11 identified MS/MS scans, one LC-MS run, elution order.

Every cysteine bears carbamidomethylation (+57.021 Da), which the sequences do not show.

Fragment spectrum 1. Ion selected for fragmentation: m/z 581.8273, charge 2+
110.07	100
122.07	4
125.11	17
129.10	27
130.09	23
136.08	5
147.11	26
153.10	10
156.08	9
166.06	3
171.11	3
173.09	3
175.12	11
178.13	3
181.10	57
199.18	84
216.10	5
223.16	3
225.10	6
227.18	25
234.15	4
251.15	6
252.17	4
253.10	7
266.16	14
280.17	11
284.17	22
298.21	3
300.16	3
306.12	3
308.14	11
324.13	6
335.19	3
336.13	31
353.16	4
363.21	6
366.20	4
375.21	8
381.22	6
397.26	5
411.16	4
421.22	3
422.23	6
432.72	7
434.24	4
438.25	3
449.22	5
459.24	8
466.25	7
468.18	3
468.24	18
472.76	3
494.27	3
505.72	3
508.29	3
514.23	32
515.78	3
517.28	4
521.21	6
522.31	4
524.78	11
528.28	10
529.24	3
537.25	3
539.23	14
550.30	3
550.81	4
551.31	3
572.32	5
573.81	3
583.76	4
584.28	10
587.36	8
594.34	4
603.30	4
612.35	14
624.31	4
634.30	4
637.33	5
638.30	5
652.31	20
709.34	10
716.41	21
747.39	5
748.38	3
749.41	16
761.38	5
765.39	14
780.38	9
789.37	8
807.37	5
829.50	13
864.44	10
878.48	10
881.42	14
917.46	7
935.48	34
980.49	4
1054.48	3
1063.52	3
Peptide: LIADHSQIHK with an M+1 precursor, 0.99
Modifications: none
Bond coverage: 9 of 9
Taxon: Candida albicans
Measured neutral mass: 1161.640 Da (M+1 peak)
Fragment annotation: y1 147.11, y2 284.17, y3 397.26, y5 612.35, y6 749.41, y6++ 375.21, y7 864.44, y7++ 432.72, y8 935.48, y8++ 468.24, y9++ 524.78, b2 227.18, b3 298.21, b5 550.30, b6 637.33, b7 765.39, b8 878.48, y1-H2O 129.10, y1-NH3 130.09, y2-H2O 266.16, y4-NH3 508.29, y5-H2O 594.34, y6-H2O++ 366.20, y8-H2O 917.46, y8-H2O++ 459.24, y9-H2O++ 515.78, b7-H2O 747.39, a2 199.18, a5 522.31, p-H2O++ 572.32, SQ internal 216.10, IH-CO internal 223.16, HS internal 225.10, IH internal 251.15, DH internal 253.10, IAD internal 300.16, ADH internal 324.13, HSQ internal 353.16, ADHS internal 411.16, HSQI internal 466.25, DHSQ internal 468.18, immonium H 110.07, b5 isotope 551.31

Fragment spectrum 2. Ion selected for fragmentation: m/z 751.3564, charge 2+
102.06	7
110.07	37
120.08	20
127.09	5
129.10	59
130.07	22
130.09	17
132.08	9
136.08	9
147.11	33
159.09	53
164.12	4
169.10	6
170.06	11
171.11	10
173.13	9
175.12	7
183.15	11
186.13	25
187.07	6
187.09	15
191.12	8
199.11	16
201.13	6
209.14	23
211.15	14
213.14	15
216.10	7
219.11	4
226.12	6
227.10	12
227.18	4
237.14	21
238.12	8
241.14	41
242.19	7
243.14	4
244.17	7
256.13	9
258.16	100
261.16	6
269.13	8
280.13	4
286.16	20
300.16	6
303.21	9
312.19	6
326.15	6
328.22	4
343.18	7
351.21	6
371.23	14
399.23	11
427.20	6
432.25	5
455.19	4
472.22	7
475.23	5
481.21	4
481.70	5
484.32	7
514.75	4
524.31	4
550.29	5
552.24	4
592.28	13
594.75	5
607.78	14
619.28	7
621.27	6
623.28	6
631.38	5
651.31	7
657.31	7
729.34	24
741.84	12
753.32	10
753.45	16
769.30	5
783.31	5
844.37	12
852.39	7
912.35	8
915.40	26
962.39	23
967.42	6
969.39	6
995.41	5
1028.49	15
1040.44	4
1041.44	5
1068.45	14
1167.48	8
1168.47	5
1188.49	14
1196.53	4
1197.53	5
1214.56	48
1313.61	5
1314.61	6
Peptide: WVGEIADHCEGVK with an M+2 precursor, 0.99
Modifications: only the fixed ones
Bond coverage: 11 of 12
Taxon: Candida albicans
Measured neutral mass: 1500.698 Da (M+2 peak)
Fragment annotation: y1 147.11, y3 303.21, y4 432.25, y5 592.28, y6 729.34, y7 844.37, y8 915.40, y9 1028.49, y9++ 514.75, y11 1214.56, y11++ 607.78, y12 1313.61, y12++ 657.31, b2 286.16, b3 343.18, b4 472.22, b9 1068.45, y1-H2O 129.10, y1-NH3 130.09, y11-H2O 1196.53, y11-NH3 1197.53, a2 258.16, p-NH3++ 741.84, GE internal 187.07, EI internal 243.14, GEI internal 300.16, VGEI internal 399.23, immonium E 102.06, immonium H 110.07, immonium W 159.09, y12 isotope 1314.61

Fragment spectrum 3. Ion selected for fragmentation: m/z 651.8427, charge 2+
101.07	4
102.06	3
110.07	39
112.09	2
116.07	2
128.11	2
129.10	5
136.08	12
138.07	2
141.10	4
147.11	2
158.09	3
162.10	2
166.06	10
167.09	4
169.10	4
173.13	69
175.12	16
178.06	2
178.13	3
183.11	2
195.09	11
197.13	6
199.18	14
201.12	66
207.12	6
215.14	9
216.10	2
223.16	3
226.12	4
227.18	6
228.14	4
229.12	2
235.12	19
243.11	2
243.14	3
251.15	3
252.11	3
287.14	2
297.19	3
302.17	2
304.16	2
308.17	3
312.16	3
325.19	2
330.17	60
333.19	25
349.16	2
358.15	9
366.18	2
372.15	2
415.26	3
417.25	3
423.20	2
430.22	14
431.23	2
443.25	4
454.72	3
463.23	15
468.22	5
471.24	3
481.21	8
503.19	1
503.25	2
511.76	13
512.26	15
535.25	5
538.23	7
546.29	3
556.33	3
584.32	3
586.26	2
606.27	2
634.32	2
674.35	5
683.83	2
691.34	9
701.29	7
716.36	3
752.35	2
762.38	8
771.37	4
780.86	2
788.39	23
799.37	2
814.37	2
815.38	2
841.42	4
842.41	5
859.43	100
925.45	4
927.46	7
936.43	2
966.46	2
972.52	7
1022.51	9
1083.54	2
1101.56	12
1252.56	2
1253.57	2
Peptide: TVEIPAGVSDGTR with an M+1 precursor, 0.99
Modifications: none
Bond coverage: 9 of 12
Taxon: Candida albicans
Measured neutral mass: 1301.671 Da (M+1 peak)
Fragment annotation: y1 175.12, y3 333.19, y5 535.25, y6 634.32, y7 691.34, y8 762.38, y9 859.43, y9++ 430.22, y10 972.52, y11 1101.56, b2 201.12, b3 330.17, b4 443.25, y1-NH3 158.09, y9-H2O 841.42, y9-NH3 842.41, y11-H2O 1083.54, b2-H2O 183.11, b3-H2O 312.16, a2 173.13, a3 302.17, a4 415.26, PA-CO internal 141.10, PA internal 169.10, EI-CO internal 215.14, PAG internal 226.12, AGV internal 228.14, VE internal 229.12, EI internal 243.14, PAGV internal 325.19, immonium E 102.06, immonium R-NH3 112.09

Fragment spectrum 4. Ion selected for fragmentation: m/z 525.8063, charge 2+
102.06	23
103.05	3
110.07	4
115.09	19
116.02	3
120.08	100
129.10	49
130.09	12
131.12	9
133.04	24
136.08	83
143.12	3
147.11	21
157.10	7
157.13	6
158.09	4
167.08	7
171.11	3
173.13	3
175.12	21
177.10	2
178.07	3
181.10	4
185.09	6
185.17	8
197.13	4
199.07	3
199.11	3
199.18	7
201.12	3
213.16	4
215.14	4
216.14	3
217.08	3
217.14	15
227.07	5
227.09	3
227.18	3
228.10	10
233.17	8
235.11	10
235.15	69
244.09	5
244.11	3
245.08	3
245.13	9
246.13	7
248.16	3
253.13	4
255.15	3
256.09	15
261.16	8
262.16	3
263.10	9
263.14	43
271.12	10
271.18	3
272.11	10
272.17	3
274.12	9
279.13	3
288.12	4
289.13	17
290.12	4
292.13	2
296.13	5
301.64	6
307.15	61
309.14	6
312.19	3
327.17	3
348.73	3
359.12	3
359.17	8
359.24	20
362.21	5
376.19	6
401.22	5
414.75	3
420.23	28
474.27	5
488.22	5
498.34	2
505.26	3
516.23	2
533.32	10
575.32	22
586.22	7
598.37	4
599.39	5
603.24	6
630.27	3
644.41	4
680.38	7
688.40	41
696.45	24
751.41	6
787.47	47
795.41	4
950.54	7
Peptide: VYVLTDALR with an M+1 precursor, 0.99
Modifications: none
Bond coverage: 7 of 8
Taxon: Candida albicans
Measured neutral mass: 1049.598 Da (M+1 peak)
Fragment annotation: y1 175.12, y3 359.24, y4 474.27, y5 575.32, y6 688.40, y7 787.47, y8 950.54, b2 263.14, b3 362.21, y1-NH3 158.09, y2-NH3 271.18, b2-H2O 245.13, a2 235.15, TDA internal 288.12, immonium Y 136.08

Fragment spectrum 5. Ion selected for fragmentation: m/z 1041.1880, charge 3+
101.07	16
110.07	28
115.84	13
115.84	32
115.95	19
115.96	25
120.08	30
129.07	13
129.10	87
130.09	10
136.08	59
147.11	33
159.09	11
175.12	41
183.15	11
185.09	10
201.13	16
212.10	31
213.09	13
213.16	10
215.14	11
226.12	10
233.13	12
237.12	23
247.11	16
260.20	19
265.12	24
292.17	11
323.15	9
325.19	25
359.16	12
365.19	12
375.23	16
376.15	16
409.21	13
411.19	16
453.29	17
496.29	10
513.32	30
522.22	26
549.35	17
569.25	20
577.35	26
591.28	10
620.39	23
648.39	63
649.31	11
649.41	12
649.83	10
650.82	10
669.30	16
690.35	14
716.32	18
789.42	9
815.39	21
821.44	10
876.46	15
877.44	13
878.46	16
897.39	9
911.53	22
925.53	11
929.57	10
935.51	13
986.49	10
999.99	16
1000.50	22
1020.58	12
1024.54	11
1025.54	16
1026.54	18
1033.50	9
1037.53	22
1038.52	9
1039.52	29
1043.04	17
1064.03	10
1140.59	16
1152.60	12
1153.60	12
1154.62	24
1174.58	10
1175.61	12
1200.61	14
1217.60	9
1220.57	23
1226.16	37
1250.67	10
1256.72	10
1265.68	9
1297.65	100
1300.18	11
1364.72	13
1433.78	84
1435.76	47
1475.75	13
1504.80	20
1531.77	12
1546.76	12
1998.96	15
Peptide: YTEQFPNLKPTPDYKPYSEQELYIR with an M+2 precursor, 0.85
Modifications: none
Bond coverage: 11 of 24
Taxon: Candida albicans
Measured neutral mass: 3120.542 Da (M+2 peak)
Fragment annotation: y1 175.12, y6 821.44, y8 1037.53, y9 1200.61, y10 1297.65, y10++ 649.31, y16 1998.96, y16++ 999.99, y17++ 1064.03, y20++ 1226.16, b2 265.12, b4 522.22, b5 669.30, b13 1531.77, y20-NH3++ 1217.60, b2-H2O 247.11, b3-H2O 376.15, b17-NH3++ 1033.50, a2 237.12, PNL internal 325.19, PTPD internal 411.19, PNLK internal 453.29, immonium Q 101.07, immonium F 120.08, immonium Y 136.08

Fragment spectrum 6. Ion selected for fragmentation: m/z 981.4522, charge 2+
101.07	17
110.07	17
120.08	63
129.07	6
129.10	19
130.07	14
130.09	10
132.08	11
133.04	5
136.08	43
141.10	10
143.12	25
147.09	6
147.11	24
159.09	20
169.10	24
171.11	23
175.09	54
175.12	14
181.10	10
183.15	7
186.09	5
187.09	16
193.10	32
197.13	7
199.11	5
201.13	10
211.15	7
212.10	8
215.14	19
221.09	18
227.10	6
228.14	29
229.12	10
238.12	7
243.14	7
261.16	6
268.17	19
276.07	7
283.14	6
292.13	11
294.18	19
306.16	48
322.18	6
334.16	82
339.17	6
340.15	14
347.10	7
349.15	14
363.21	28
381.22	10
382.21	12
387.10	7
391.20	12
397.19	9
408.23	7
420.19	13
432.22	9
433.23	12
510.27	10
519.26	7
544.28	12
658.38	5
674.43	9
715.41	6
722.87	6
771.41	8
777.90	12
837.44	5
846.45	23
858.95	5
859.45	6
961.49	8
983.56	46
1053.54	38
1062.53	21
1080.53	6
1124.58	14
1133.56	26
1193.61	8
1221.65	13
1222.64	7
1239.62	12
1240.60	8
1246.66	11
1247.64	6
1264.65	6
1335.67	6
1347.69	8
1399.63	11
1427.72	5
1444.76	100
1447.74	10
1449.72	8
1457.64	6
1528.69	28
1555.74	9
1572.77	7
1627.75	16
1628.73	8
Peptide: FWVECDAPNANLYSFK with an M+1 precursor, 0.99
Modifications: only the fixed ones
Bond coverage: 11 of 15
Taxon: Candida albicans
Measured neutral mass: 1960.890 Da (M+1 peak)
Fragment annotation: y1 147.11, y2 294.18, y3 381.22, y4 544.28, y6 771.41, y9 1053.54, y10 1124.58, y11 1239.62, y12 1399.63, y13 1528.69, y14 1627.75, b2 334.16, b3 433.23, y1-H2O 129.10, y1-NH3 130.09, y3-H2O 363.21, a2 306.16, APN internal 283.14, CDA internal 347.10, NLY internal 391.20, PNAN internal 397.19, PNANL internal 510.27, immonium F 120.08, immonium C(cam) 133.04, immonium Y 136.08, immonium W 159.09

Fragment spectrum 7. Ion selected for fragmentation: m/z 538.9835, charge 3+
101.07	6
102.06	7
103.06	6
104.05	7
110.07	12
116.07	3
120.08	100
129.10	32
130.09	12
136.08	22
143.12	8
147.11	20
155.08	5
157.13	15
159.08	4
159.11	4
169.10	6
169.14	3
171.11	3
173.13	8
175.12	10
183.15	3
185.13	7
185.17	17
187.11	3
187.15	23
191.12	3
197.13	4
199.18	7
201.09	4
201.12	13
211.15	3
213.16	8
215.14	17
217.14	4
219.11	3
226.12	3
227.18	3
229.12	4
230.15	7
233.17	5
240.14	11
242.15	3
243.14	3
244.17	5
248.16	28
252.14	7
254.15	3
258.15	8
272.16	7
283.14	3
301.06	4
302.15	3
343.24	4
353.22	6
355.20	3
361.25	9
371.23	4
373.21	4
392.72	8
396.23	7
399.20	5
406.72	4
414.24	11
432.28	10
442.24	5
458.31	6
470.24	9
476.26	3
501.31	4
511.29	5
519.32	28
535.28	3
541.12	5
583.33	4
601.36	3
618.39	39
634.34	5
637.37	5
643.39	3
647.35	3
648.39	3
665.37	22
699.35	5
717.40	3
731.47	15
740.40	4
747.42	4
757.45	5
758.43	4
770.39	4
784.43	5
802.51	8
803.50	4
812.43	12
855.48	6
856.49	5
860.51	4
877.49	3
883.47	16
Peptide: GDKLPPGFAIVSALTK with an M+1 precursor, 0.99
Modifications: none
Bond coverage: 11 of 15
Taxon: Candida albicans
Measured neutral mass: 1613.929 Da (M+1 peak)
Fragment annotation: y1 147.11, y2 248.16, y3 361.25, y4 432.28, y5 519.32, y6 618.39, y7 731.47, y8 802.51, b4 414.24, b5 511.29, b7 665.37, b8 812.43, b8++ 406.72, b9 883.47, b9++ 442.24, y1-H2O 129.10, y1-NH3 130.09, y2-H2O 230.15, y2-NH3++ 116.07, y3-H2O 343.24, y5-H2O 501.31, y6-NH3 601.36, y13-H2O++ 648.39, b3-H2O 283.14, b4-H2O 396.23, b7-H2O 647.35, b12-NH3++ 583.33, a7 637.37, a9 855.48, PG internal 155.08, AI-CO internal 157.13, SA internal 159.08, VS-CO internal 159.11, VS-H2O internal 169.10, LP-CO internal 183.15, AI internal 185.13, IV-CO internal 185.17, VS internal 187.11, LT-CO internal 187.15, FA-CO internal 191.12, LT-H2O internal 197.13, LP internal 211.15, IV internal 213.16, LT internal 215.14, FA internal 219.11, VSA-H2O internal 240.14, PPG internal 252.14, SAL-H2O internal 254.15, VSA internal 258.15, SAL internal 272.16, PGF internal 302.15, SALT internal 373.21, PPGF internal 399.20, PPGFA internal 470.24, immonium F 120.08

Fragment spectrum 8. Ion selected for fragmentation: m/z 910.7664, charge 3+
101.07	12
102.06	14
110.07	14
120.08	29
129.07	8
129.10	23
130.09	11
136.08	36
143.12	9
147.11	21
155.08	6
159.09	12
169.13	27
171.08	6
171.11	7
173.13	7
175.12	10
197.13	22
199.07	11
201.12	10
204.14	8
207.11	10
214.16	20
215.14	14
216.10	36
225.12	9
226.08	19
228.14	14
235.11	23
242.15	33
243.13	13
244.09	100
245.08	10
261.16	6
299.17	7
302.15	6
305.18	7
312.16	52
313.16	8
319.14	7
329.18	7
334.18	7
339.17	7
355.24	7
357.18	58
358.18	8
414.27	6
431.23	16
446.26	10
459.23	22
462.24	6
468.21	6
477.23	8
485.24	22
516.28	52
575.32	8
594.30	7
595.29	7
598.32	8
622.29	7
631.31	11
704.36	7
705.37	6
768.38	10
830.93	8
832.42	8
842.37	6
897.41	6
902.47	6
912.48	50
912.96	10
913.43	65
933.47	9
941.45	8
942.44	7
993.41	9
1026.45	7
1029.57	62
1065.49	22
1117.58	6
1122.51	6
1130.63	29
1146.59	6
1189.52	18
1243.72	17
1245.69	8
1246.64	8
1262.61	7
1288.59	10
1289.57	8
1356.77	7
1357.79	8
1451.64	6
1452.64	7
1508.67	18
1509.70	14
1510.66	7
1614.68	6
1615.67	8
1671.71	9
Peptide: NEIQIPVDFYGYVYEEHDPNTGK with an M+3 precursor, 0.99
Modifications: none
Bond coverage: 16 of 22
Taxon: Candida albicans
Measured neutral mass: 2729.277 Da (M+3 peak)
Fragment annotation: y1 147.11, y2 204.14, y3 305.18, y5 516.28, y6 631.31, y7 768.38, y8 897.41, y9 1026.45, y10 1189.52, y11 1288.59, y12 1451.64, y13 1508.67, y18++ 1065.49, b2 244.09, b3 357.18, b4 485.24, b5 598.32, y1-H2O 129.10, y1-NH3 130.09, b2-H2O 226.08, b3-H2O 339.17, b4-NH3 468.21, a2 216.10, a3 329.18, PVD internal 312.16, IQI internal 355.24, PVDF internal 459.23, PVDFY internal 622.29, immonium Q 101.07, immonium E 102.06, immonium H 110.07, immonium F 120.08, immonium Y 136.08, y12 isotope 1452.64

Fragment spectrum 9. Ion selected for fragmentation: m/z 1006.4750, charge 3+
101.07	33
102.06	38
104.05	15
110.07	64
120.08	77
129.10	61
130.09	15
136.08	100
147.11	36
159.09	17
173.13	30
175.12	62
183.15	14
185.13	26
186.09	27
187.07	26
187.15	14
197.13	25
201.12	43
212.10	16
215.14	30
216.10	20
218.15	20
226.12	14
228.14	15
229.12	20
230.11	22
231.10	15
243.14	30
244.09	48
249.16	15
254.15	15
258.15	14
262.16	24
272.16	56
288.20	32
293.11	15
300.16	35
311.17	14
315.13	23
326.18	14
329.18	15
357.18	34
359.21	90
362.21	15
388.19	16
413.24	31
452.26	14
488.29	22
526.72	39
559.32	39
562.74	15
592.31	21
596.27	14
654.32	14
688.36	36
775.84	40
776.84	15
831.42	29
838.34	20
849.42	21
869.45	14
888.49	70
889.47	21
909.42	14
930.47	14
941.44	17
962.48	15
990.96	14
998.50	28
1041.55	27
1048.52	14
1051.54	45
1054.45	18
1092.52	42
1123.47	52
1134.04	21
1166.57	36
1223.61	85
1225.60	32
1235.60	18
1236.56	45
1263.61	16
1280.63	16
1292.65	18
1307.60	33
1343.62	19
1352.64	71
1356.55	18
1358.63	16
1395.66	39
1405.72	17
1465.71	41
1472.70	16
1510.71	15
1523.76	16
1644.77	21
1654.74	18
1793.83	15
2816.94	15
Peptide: AAEEHGQDVDALANELEGDYSLEAAEIR with an M+2 precursor, 0.99
Modifications: none
Bond coverage: 17 of 27
Taxon: Candida albicans
Measured neutral mass: 3016.403 Da (M+2 peak)
Fragment annotation: y1 175.12, y2 288.20, y4 488.29, y5 559.32, y6 688.36, y8 888.49, y9 1051.54, y10 1166.57, y11 1223.61, y12 1352.64, y13 1465.71, y27++ 1472.70, b8 838.34, b10++ 526.72, b11 1123.47, b12 1236.56, b13 1307.60, b15++ 775.84, DAL internal 300.16, ANE internal 315.13, NEL internal 357.18, immonium Q 101.07, immonium E 102.06, immonium H 110.07, immonium Y 136.08

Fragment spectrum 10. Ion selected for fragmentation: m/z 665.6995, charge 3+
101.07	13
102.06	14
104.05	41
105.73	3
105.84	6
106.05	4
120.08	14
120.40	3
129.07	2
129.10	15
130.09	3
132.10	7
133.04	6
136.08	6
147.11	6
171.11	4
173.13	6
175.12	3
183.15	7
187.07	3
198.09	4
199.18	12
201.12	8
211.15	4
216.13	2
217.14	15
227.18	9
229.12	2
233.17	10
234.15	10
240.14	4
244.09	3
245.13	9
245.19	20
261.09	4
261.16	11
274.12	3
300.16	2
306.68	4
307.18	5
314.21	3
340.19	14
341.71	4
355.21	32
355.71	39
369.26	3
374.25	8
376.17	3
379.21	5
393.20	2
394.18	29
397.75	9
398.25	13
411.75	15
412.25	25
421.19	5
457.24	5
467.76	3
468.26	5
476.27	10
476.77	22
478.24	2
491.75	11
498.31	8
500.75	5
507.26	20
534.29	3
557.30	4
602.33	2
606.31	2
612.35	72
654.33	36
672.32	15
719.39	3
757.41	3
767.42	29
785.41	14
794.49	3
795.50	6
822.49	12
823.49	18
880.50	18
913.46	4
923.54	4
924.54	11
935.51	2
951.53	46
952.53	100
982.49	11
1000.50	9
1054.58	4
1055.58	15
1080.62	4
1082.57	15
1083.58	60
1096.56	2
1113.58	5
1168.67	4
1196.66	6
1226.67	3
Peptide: LGEKEDIQSLLIFLCSK with an M+2 precursor, 0.99
Modifications: only the fixed ones
Bond coverage: 14 of 16
Taxon: Candida albicans
Measured neutral mass: 1994.077 Da (M+2 peak)
Fragment annotation: y1 147.11, y2 234.15, y3 394.18, y4 507.26, y5 654.33, y6 767.42, y7 880.50, y9 1080.62, b2 171.11, b3 300.16, b5 557.30, b6 672.32, b7 785.41, b8 913.46, b8++ 457.24, b9 1000.50, b9++ 500.75, b10 1113.58, b11 1226.67, y1-H2O 129.10, y1-NH3 130.09, y2-H2O 216.13, y3-H2O 376.17, b9-H2O 982.49, b9-H2O++ 491.75, b10-NH3 1096.56, a7 757.41, SLL internal 314.21, LIF internal 374.25, FLC internal 421.19, immonium Q 101.07, immonium E 102.06, immonium F 120.08, immonium C(cam) 133.04

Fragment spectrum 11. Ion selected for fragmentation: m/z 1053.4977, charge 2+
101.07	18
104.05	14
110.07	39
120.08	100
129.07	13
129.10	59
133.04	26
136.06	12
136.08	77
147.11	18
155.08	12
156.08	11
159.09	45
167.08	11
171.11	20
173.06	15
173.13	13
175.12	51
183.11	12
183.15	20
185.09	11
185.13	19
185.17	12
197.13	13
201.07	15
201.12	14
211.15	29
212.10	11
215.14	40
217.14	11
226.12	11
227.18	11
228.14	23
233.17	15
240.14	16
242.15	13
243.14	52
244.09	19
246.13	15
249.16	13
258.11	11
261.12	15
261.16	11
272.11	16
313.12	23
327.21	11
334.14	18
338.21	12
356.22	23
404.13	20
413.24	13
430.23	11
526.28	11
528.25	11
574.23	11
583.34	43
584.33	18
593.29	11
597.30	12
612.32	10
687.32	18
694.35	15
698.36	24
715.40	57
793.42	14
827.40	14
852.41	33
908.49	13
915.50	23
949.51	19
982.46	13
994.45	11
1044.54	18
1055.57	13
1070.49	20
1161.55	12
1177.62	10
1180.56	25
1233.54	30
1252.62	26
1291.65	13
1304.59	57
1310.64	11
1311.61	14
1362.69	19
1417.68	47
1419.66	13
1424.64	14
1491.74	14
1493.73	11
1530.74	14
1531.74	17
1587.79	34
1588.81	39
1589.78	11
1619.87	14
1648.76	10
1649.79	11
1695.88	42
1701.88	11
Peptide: DGACIGIIAYNEEDGTLHR with an M+2 precursor, 0.99
Modifications: only the fixed ones
Bond coverage: 13 of 18
Taxon: Candida albicans
Measured neutral mass: 2104.981 Da (M+2 peak)
Fragment annotation: y1 175.12, y5 583.34, y6 698.36, y7 827.40, y9 1070.49, y10 1233.54, y11 1304.59, y12 1417.68, y13 1530.74, y14 1587.79, b2 173.06, b3 244.09, b4 404.13, b6 574.23, b7 687.32, immonium H 110.07, immonium C(cam) 133.04, immonium Y 136.08, y13 isotope 1531.74, y14 isotope 1588.81

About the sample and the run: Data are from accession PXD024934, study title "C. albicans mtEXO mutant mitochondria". In terms of species, the sample is from Candida albicans. Proteins were digested with trypsin. Precursors were fragmented using HCD; instrument: LTQ Orbitrap Elite.